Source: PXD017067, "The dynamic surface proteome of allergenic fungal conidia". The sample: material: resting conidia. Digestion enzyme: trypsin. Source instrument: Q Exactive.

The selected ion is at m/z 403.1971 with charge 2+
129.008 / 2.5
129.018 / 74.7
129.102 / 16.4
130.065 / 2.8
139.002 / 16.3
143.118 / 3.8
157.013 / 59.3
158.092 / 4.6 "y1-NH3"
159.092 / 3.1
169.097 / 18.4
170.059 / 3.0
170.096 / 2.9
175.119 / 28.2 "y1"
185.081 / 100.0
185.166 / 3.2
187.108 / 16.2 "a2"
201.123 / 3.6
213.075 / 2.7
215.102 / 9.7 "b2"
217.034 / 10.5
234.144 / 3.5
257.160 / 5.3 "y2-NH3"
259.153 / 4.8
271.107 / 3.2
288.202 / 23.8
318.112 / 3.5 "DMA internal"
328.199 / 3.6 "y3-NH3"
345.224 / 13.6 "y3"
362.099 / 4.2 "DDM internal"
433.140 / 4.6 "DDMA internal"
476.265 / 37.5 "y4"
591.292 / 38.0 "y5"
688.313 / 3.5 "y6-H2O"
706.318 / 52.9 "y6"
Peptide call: VDDMAVR
How sure: high
Error: -0.4 ppm | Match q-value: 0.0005